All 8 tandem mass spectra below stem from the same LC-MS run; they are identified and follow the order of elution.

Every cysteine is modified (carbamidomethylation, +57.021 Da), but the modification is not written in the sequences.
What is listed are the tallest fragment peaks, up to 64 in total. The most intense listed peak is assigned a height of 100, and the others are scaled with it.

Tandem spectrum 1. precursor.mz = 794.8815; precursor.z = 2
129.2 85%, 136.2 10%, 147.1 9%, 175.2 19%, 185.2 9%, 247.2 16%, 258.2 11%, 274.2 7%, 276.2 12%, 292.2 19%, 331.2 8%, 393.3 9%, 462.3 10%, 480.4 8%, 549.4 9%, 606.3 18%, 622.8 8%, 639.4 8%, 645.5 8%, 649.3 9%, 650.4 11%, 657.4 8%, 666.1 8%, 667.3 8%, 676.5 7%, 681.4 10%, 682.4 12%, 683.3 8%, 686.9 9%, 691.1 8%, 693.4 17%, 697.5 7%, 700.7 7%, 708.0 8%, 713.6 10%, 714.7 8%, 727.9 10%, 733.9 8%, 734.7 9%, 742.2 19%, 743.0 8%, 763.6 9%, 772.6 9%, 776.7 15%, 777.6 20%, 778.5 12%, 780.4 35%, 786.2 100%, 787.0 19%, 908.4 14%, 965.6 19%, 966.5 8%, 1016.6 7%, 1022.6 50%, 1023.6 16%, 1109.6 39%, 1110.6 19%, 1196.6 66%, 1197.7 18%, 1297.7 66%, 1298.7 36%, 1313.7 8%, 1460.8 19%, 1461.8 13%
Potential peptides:
- KYTSSGGQSSGSSVTR [99%]
Bond coverage: 12 of 15
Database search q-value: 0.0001
Identified fragments:
129.2 85% <?>, 136.2 10% <immonium Y>, 147.1 9% <?>, 175.2 19% <y1>, 185.2 9% <?>, 247.2 16% <?>, 258.2 11% <y2-H2O>, 274.2 7% <b2-H2O>, 276.2 12% <y2>, 292.2 19% <b2>, 331.2 8% <?>, 393.3 9% <b3>, 462.3 10% <y4 or b4-H2O>, 480.4 8% <b4>, 549.4 9% <y5>, 606.3 18% <y6 or b6-H2O>, 622.8 8% <?>, 639.4 8% <?>, 645.5 8% <?>, 649.3 9% <y14²⁺>, 650.4 11% <?>, 657.4 8% <b14²⁺>, 666.1 8% <?>, 667.3 8% <?>, 676.5 7% <y7-NH3>, 681.4 10% <b7>, 682.4 12% <?>, 683.3 8% <?>, 686.9 9% <?>, 691.1 8% <?>, 693.4 17% <y7>, 697.5 7% <?>, 700.7 7% <?>, 708.0 8% <b15²⁺>, 713.6 10% <?>, 714.7 8% <?>, 727.9 10% <?>, 733.9 8% <?>, 734.7 9% <?>, 742.2 19% <?>, 743.0 8% <?>, 763.6 9% <?>, 772.6 9% <?>, 776.7 15% <?>, 777.6 20% <?>, 778.5 12% <?>, 780.4 35% <y8>, 786.2 100% <precursor-H2O²⁺>, 787.0 19% <?>, 908.4 14% <y9>, 965.6 19% <y10>, 966.5 8% <?>, 1016.6 7% <?>, 1022.6 50% <y11>, 1023.6 16% <y11 M+1>, 1109.6 39% <y12>, 1110.6 19% <y12 M+1>, 1196.6 66% <y13>, 1197.7 18% <y13 M+1>, 1297.7 66% <y14>, 1298.7 36% <y14 M+1>, 1313.7 8% <b14>, 1460.8 19% <y15>, 1461.8 13% <y15 M+1>

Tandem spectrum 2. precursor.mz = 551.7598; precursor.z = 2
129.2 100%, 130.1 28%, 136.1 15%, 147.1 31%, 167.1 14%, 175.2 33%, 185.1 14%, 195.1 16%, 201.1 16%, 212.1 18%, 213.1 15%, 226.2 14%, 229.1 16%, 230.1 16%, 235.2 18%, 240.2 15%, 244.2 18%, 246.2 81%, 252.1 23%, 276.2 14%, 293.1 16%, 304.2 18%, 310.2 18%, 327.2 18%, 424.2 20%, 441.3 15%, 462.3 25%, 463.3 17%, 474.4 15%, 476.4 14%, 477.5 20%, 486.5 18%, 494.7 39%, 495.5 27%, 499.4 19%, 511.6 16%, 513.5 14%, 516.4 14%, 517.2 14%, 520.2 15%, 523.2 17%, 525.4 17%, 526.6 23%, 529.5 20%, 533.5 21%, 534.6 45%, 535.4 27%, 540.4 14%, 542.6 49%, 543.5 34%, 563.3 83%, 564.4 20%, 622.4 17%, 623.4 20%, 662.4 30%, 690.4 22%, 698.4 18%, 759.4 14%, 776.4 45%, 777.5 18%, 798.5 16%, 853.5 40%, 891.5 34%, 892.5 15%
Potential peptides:
- NPDNVTTDAR [99%]
Bond coverage: 8 of 9
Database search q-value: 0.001
Identified fragments:
129.2 100% <?>, 130.1 28% <?>, 136.1 15% <?>, 147.1 31% <?>, 167.1 14% <?>, 175.2 33% <y1>, 185.1 14% <?>, 195.1 16% <b2-NH3>, 201.1 16% <?>, 212.1 18% <b2>, 213.1 15% <?>, 226.2 14% <?>, 229.1 16% <?>, 230.1 16% <?>, 235.2 18% <?>, 240.2 15% <?>, 244.2 18% <?>, 246.2 81% <y2>, 252.1 23% <?>, 276.2 14% <?>, 293.1 16% <?>, 304.2 18% <?>, 310.2 18% <b3-NH3>, 327.2 18% <b3>, 424.2 20% <b4-NH3>, 441.3 15% <b4>, 462.3 25% <y4>, 463.3 17% <?>, 474.4 15% <?>, 476.4 14% <?>, 477.5 20% <?>, 486.5 18% <?>, 494.7 39% <y9²⁺>, 495.5 27% <?>, 499.4 19% <?>, 511.6 16% <?>, 513.5 14% <?>, 516.4 14% <?>, 517.2 14% <?>, 520.2 15% <?>, 523.2 17% <?>, 525.4 17% <?>, 526.6 23% <?>, 529.5 20% <?>, 533.5 21% <?>, 534.6 45% <?>, 535.4 27% <?>, 540.4 14% <b5>, 542.6 49% <precursor-H2O²⁺>, 543.5 34% <?>, 563.3 83% <y5>, 564.4 20% <y5 M+1>, 622.4 17% <?>, 623.4 20% <b6-H2O>, 662.4 30% <y6>, 690.4 22% <?>, 698.4 18% <?>, 759.4 14% <y7-NH3>, 776.4 45% <y7>, 777.5 18% <y7 M+1>, 798.5 16% <?>, 853.5 40% <?>, 891.5 34% <y8>, 892.5 15% <y8 M+1>

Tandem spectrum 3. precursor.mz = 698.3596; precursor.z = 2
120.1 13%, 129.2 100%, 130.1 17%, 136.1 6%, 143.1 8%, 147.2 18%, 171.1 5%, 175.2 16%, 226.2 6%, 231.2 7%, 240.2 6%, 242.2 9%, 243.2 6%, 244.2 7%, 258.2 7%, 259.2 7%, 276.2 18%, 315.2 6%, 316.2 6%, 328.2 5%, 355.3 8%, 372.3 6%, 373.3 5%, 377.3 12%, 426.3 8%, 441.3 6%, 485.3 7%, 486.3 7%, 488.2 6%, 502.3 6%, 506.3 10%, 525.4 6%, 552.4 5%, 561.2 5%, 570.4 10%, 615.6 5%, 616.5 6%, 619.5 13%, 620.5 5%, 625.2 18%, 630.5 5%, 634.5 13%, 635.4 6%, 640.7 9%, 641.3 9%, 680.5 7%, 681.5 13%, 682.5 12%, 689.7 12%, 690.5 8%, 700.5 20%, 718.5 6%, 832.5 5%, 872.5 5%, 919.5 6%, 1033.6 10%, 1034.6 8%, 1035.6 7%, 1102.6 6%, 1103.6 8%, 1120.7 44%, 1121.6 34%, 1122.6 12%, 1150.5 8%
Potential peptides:
- FKSNSNVLETEK [99%]
Bond coverage: 9 of 11
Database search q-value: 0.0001
Identified fragments:
120.1 13% <?>, 129.2 100% <y1-H2O>, 130.1 17% <?>, 136.1 6% <?>, 143.1 8% <?>, 147.2 18% <y1>, 171.1 5% <?>, 175.2 16% <?>, 226.2 6% <?>, 231.2 7% <?>, 240.2 6% <?>, 242.2 9% <?>, 243.2 6% <?>, 244.2 7% <?>, 258.2 7% <?>, 259.2 7% <?>, 276.2 18% <y2 or b2>, 315.2 6% <?>, 316.2 6% <?>, 328.2 5% <?>, 355.3 8% <?>, 372.3 6% <?>, 373.3 5% <?>, 377.3 12% <y3>, 426.3 8% <?>, 441.3 6% <?>, 485.3 7% <?>, 486.3 7% <?>, 488.2 6% <y4-H2O>, 502.3 6% <?>, 506.3 10% <y4>, 525.4 6% <?>, 552.4 5% <?>, 561.2 5% <?>, 570.4 10% <?>, 615.6 5% <?>, 616.5 6% <?>, 619.5 13% <y5>, 620.5 5% <y5 M+1>, 625.2 18% <y11²⁺ or b11²⁺>, 630.5 5% <?>, 634.5 13% <?>, 635.4 6% <?>, 640.7 9% <?>, 641.3 9% <?>, 680.5 7% <?>, 681.5 13% <?>, 682.5 12% <?>, 689.7 12% <precursor-H2O²⁺>, 690.5 8% <?>, 700.5 20% <y6-H2O>, 718.5 6% <y6>, 832.5 5% <y7>, 872.5 5% <b8-H2O>, 919.5 6% <y8>, 1033.6 10% <y9>, 1034.6 8% <y9 M+1>, 1035.6 7% <?>, 1102.6 6% <?>, 1103.6 8% <?>, 1120.7 44% <y10>, 1121.6 34% <y10 M+1>, 1122.6 12% <?>, 1150.5 8% <?>

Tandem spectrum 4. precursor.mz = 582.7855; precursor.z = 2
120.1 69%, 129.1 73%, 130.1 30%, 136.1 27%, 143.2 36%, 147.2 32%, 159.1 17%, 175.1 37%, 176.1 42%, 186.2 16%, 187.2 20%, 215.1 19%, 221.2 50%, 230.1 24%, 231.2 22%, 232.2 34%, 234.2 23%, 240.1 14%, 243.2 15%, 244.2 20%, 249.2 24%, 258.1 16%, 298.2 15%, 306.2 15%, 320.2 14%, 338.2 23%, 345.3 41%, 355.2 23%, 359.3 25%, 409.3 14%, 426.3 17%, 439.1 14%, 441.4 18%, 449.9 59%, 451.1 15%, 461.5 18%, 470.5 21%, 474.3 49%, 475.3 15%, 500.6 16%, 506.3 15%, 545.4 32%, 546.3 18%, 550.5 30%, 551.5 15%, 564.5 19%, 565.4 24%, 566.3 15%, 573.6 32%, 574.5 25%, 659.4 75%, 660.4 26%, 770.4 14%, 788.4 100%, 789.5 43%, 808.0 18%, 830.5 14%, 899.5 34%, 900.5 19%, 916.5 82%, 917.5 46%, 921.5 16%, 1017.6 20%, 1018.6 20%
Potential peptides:
- FTQENAELGR [99%]
Bond coverage: 9 of 9
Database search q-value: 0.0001
Identified fragments:
120.1 69% <?>, 129.1 73% <?>, 130.1 30% <?>, 136.1 27% <?>, 143.2 36% <?>, 147.2 32% <?>, 159.1 17% <?>, 175.1 37% <y1>, 176.1 42% <?>, 186.2 16% <?>, 187.2 20% <?>, 215.1 19% <y2-NH3>, 221.2 50% <a2>, 230.1 24% <?>, 231.2 22% <?>, 232.2 34% <y2>, 234.2 23% <?>, 240.1 14% <?>, 243.2 15% <?>, 244.2 20% <?>, 249.2 24% <b2>, 258.1 16% <?>, 298.2 15% <?>, 306.2 15% <?>, 320.2 14% <?>, 338.2 23% <?>, 345.3 41% <y3>, 355.2 23% <?>, 359.3 25% <b3-H2O>, 409.3 14% <?>, 426.3 17% <?>, 439.1 14% <?>, 441.4 18% <?>, 449.9 59% <?>, 451.1 15% <?>, 461.5 18% <?>, 470.5 21% <?>, 474.3 49% <y4>, 475.3 15% <y4 M+1>, 500.6 16% <?>, 506.3 15% <b4>, 545.4 32% <y5>, 546.3 18% <?>, 550.5 30% <?>, 551.5 15% <?>, 564.5 19% <?>, 565.4 24% <?>, 566.3 15% <?>, 573.6 32% <precursor-H2O²⁺>, 574.5 25% <?>, 659.4 75% <y6>, 660.4 26% <y6 M+1>, 770.4 14% <y7-H2O>, 788.4 100% <y7>, 789.5 43% <y7 M+1>, 808.0 18% <?>, 830.5 14% <?>, 899.5 34% <?>, 900.5 19% <?>, 916.5 82% <y8>, 917.5 46% <y8 M+1>, 921.5 16% <?>, 1017.6 20% <y9>, 1018.6 20% <?>

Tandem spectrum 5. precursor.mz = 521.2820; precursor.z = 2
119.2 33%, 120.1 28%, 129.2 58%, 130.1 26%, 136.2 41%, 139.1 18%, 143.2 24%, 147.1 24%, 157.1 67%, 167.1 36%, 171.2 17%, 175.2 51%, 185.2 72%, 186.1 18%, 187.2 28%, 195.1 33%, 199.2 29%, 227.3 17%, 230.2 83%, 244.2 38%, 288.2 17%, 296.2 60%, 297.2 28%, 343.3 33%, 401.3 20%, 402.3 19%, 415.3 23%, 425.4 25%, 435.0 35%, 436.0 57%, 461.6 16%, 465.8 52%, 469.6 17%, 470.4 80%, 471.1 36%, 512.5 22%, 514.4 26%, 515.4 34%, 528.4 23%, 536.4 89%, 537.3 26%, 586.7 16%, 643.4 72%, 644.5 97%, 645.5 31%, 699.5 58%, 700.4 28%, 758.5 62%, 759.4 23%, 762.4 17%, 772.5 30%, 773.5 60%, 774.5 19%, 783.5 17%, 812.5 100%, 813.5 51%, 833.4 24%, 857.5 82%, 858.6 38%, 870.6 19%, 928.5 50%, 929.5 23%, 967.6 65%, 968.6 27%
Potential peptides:
- IAVDDLGNPK [99%]
Bond coverage: 8 of 9
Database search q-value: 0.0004
Identified fragments:
119.2 33% <?>, 120.1 28% <?>, 129.2 58% <y1-H2O>, 130.1 26% <?>, 136.2 41% <?>, 139.1 18% <?>, 143.2 24% <?>, 147.1 24% <y1>, 157.1 67% <a2>, 167.1 36% <?>, 171.2 17% <?>, 175.2 51% <?>, 185.2 72% <b2>, 186.1 18% <?>, 187.2 28% <?>, 195.1 33% <?>, 199.2 29% <?>, 227.3 17% <y2-NH3>, 230.2 83% <?>, 244.2 38% <y2>, 288.2 17% <?>, 296.2 60% <?>, 297.2 28% <?>, 343.3 33% <?>, 401.3 20% <?>, 402.3 19% <?>, 415.3 23% <y4>, 425.4 25% <?>, 435.0 35% <?>, 436.0 57% <?>, 461.6 16% <?>, 465.8 52% <?>, 469.6 17% <?>, 470.4 80% <?>, 471.1 36% <?>, 512.5 22% <precursor-H2O²⁺>, 514.4 26% <b5>, 515.4 34% <?>, 528.4 23% <y5>, 536.4 89% <?>, 537.3 26% <?>, 586.7 16% <?>, 643.4 72% <y6>, 644.5 97% <?>, 645.5 31% <?>, 699.5 58% <?>, 700.4 28% <?>, 758.5 62% <y7>, 759.4 23% <y7 M+1>, 762.4 17% <?>, 772.5 30% <?>, 773.5 60% <?>, 774.5 19% <?>, 783.5 17% <?>, 812.5 100% <?>, 813.5 51% <?>, 833.4 24% <?>, 857.5 82% <y8>, 858.6 38% <y8 M+1>, 870.6 19% <?>, 928.5 50% <y9>, 929.5 23% <y9 M+1>, 967.6 65% <?>, 968.6 27% <?>

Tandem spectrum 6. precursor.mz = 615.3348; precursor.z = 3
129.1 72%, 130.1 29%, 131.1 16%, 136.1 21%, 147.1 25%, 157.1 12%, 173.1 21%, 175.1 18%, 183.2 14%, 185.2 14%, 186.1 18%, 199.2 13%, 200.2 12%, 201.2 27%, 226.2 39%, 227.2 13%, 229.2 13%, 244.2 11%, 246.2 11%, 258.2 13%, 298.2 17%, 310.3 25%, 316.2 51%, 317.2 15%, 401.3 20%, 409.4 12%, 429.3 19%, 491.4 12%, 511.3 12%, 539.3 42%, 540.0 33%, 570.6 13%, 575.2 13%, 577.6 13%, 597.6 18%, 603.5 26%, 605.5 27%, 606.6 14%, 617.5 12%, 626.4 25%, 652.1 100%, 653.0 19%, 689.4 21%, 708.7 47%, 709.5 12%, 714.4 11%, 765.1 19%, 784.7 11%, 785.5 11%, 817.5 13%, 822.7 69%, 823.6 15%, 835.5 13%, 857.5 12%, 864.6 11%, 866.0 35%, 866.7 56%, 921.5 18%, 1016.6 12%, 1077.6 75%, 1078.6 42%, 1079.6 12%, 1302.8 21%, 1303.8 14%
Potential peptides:
- LSDILPKPYKNEEAAR [99%]
Bond coverage: 13 of 15
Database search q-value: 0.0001
Identified fragments:
129.1 72% <?>, 130.1 29% <?>, 131.1 16% <?>, 136.1 21% <immonium Y>, 147.1 25% <?>, 157.1 12% <y1-H2O>, 173.1 21% <a2>, 175.1 18% <y1>, 183.2 14% <b2-H2O>, 185.2 14% <?>, 186.1 18% <?>, 199.2 13% <?>, 200.2 12% <?>, 201.2 27% <b2>, 226.2 39% <?>, 227.2 13% <?>, 229.2 13% <y2-NH3>, 244.2 11% <?>, 246.2 11% <y2>, 258.2 13% <?>, 298.2 17% <b3-H2O>, 310.3 25% <?>, 316.2 51% <b3>, 317.2 15% <?>, 401.3 20% <a4>, 409.4 12% <y7²⁺>, 429.3 19% <b4 or y4-NH3>, 491.4 12% <?>, 511.3 12% <?>, 539.3 42% <y9²⁺>, 540.0 33% <?>, 570.6 13% <?>, 575.2 13% <y5>, 577.6 13% <?>, 597.6 18% <?>, 603.5 26% <y10²⁺>, 605.5 27% <?>, 606.6 14% <?>, 617.5 12% <?>, 626.4 25% <?>, 652.1 100% <y11²⁺>, 653.0 19% <?>, 689.4 21% <y6>, 708.7 47% <y12²⁺>, 709.5 12% <?>, 714.4 11% <?>, 765.1 19% <y13²⁺>, 784.7 11% <?>, 785.5 11% <?>, 817.5 13% <y7>, 822.7 69% <y14²⁺>, 823.6 15% <?>, 835.5 13% <b15²⁺>, 857.5 12% <?>, 864.6 11% <b8>, 866.0 35% <y15²⁺>, 866.7 56% <?>, 921.5 18% <?>, 1016.6 12% <?>, 1077.6 75% <y9>, 1078.6 42% <y9 M+1>, 1079.6 12% <?>, 1302.8 21% <y11>, 1303.8 14% <y11 M+1>

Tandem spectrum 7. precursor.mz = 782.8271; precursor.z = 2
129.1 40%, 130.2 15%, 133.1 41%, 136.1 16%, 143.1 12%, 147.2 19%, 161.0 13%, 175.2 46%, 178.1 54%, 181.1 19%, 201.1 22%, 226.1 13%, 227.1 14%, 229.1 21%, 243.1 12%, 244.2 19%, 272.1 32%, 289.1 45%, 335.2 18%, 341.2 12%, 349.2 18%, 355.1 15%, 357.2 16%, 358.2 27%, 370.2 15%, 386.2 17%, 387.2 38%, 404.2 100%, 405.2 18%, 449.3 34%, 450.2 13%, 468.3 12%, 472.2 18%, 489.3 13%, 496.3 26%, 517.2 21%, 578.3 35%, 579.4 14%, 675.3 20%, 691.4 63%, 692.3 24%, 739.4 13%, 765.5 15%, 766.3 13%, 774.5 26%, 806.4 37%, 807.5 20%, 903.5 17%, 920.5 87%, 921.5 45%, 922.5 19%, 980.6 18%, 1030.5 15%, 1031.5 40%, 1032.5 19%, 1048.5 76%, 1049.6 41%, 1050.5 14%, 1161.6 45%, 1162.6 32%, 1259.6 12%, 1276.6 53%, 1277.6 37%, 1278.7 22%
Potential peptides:
- CQDLQNDLENCR [99%]
Bond coverage: 10 of 11
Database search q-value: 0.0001
Identified fragments:
129.1 40% <?>, 130.2 15% <?>, 133.1 41% <a1>, 136.1 16% <?>, 143.1 12% <?>, 147.2 19% <?>, 161.0 13% <?>, 175.2 46% <y1>, 178.1 54% <?>, 181.1 19% <?>, 201.1 22% <?>, 226.1 13% <?>, 227.1 14% <?>, 229.1 21% <?>, 243.1 12% <?>, 244.2 19% <?>, 272.1 32% <b2-NH3>, 289.1 45% <b2>, 335.2 18% <y2>, 341.2 12% <?>, 349.2 18% <?>, 355.1 15% <?>, 357.2 16% <?>, 358.2 27% <?>, 370.2 15% <?>, 386.2 17% <b3-H2O>, 387.2 38% <b3-NH3>, 404.2 100% <b3>, 405.2 18% <b3 M+1>, 449.3 34% <y3>, 450.2 13% <y3 M+1>, 468.3 12% <?>, 472.2 18% <?>, 489.3 13% <a4>, 496.3 26% <?>, 517.2 21% <b4>, 578.3 35% <y4>, 579.4 14% <y4 M+1>, 675.3 20% <?>, 691.4 63% <y5>, 692.3 24% <y5 M+1>, 739.4 13% <?>, 765.5 15% <?>, 766.3 13% <?>, 774.5 26% <?>, 806.4 37% <y6>, 807.5 20% <y6 M+1>, 903.5 17% <y7-NH3>, 920.5 87% <y7>, 921.5 45% <y7 M+1>, 922.5 19% <?>, 980.6 18% <?>, 1030.5 15% <y8-H2O>, 1031.5 40% <y8-NH3>, 1032.5 19% <y8-NH3 M+1>, 1048.5 76% <y8>, 1049.6 41% <y8 M+1>, 1050.5 14% <?>, 1161.6 45% <y9>, 1162.6 32% <y9 M+1>, 1259.6 12% <y10-NH3>, 1276.6 53% <y10>, 1277.6 37% <y10 M+1>, 1278.7 22% <?>

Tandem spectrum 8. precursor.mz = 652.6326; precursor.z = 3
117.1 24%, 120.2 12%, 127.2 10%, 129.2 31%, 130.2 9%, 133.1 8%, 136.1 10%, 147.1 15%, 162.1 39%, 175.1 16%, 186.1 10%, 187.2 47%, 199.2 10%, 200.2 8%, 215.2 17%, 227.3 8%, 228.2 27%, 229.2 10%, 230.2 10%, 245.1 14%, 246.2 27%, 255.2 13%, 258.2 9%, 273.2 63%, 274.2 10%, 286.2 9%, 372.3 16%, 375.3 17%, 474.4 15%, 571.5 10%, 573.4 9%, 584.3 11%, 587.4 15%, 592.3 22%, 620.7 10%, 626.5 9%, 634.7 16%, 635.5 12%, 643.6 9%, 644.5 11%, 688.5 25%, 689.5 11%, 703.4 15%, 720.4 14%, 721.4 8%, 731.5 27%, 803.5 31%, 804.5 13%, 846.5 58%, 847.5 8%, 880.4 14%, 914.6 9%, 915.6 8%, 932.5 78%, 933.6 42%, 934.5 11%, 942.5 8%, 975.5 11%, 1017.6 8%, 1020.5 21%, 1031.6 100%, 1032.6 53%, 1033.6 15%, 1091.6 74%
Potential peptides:
- KILNDFDETCQGCVEK [99%]
Bond coverage: 10 of 15
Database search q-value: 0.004
Identified fragments:
117.1 24% <?>, 120.2 12% <immonium F>, 127.2 10% <?>, 129.2 31% <y1-H2O>, 130.2 9% <?>, 133.1 8% <?>, 136.1 10% <?>, 147.1 15% <y1>, 162.1 39% <?>, 175.1 16% <?>, 186.1 10% <?>, 187.2 47% <?>, 199.2 10% <?>, 200.2 8% <?>, 215.2 17% <?>, 227.3 8% <?>, 228.2 27% <?>, 229.2 10% <?>, 230.2 10% <?>, 245.1 14% <?>, 246.2 27% <?>, 255.2 13% <?>, 258.2 9% <y2-H2O>, 273.2 63% <?>, 274.2 10% <?>, 286.2 9% <?>, 372.3 16% <?>, 375.3 17% <y3>, 474.4 15% <?>, 571.5 10% <?>, 573.4 9% <?>, 584.3 11% <b5>, 587.4 15% <?>, 592.3 22% <y5>, 620.7 10% <?>, 626.5 9% <?>, 634.7 16% <?>, 635.5 12% <?>, 643.6 9% <?>, 644.5 11% <?>, 688.5 25% <?>, 689.5 11% <?>, 703.4 15% <?>, 720.4 14% <y6>, 721.4 8% <y6 M+1>, 731.5 27% <b6>, 803.5 31% <?>, 804.5 13% <?>, 846.5 58% <b7>, 847.5 8% <b7 M+1>, 880.4 14% <y7>, 914.6 9% <y15²⁺>, 915.6 8% <?>, 932.5 78% <?>, 933.6 42% <?>, 934.5 11% <?>, 942.5 8% <?>, 975.5 11% <b8>, 1017.6 8% <?>, 1020.5 21% <?>, 1031.6 100% <?>, 1032.6 53% <?>, 1033.6 15% <?>, 1091.6 74% <?>

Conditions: Taxonomy: Exaiptasia diaphana. The sample: material: host tissue fraction (symbionts removed). Proteins were cut into peptides with trypsin. Peptides were fragmented with HCD and the spectra were recorded on Orbitrap Fusion Lumos. The fragment scans are low resolution (about ±0.5 m/z).